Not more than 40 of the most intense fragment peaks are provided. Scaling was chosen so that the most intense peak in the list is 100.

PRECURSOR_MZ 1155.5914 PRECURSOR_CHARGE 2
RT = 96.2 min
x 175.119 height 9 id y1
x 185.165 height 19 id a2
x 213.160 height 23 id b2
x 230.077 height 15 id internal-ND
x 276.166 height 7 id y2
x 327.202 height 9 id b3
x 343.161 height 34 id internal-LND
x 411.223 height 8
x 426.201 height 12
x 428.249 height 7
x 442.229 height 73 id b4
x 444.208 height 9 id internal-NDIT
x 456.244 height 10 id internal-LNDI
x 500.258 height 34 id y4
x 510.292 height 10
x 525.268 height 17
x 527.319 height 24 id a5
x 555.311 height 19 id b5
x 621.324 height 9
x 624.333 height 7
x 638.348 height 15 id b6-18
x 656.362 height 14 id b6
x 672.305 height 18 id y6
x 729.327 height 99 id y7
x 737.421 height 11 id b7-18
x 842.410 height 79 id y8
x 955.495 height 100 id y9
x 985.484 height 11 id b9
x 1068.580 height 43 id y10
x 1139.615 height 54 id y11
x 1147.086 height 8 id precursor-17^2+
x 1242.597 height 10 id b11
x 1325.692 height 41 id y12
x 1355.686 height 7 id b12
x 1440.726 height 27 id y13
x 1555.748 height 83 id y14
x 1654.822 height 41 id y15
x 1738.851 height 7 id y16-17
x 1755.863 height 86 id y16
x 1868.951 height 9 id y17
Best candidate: VLNDITVDDWAIIIGGDSHTR [0.99]
Molecular formula: C101H160N28O34
Calculated mass: 2309.1652 Da
Precursor error: +1.3 ppm
Cleavages seen: 17 of 20
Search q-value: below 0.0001
Species: Paracoccus denitrificans
Observed mass: 2309.168 Da
Residues the ladder does not order: V1-L2, G16-D17, S18-H19

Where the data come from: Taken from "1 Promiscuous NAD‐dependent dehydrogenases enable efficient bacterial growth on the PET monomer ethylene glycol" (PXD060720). This one is from Paracoccus denitrificans SD1. Sample conditions: material: cells. Proteolytic enzyme: trypsin. Precursors were fragmented using HCD; instrument: Orbitrap Exploris 480.